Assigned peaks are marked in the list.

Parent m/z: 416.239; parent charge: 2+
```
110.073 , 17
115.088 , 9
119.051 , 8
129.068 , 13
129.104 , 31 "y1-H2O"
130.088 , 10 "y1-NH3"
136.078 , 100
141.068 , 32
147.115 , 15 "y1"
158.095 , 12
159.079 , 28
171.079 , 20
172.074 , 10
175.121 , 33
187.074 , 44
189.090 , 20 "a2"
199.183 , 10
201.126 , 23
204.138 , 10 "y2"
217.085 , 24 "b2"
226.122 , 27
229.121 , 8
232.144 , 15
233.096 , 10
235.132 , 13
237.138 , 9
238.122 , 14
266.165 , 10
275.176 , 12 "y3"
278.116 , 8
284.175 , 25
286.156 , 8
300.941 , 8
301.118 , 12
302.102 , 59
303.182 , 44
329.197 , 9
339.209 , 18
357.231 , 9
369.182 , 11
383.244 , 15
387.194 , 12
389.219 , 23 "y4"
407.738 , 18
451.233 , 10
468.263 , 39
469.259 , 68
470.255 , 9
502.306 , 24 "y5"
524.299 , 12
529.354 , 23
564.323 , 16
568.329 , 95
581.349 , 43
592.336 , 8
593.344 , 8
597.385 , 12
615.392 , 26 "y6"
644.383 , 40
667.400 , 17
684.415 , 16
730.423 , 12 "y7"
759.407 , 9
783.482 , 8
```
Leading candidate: TDLINAGK (prob. 90%)
Calculated mass: 830.4498 Da
Bonds covered: 7 of 7
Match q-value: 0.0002
Species: Brochothrix thermosphacta
Measured neutral mass: 830.463 Da
Probable co-eluting peptide: ADDIIAGR, 2+, precursor 415.73. Ions: 175.12 (y1) | 187.07 (b2) | 232.14 (y2) | 302.10 (b3) | 303.18 (y3) | 529.35 (y5) | 644.38 (y6) | 759.41 (y7)

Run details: Enzyme: trypsin. Instrument: Q Exactive HF-X (fragmentation by HCD).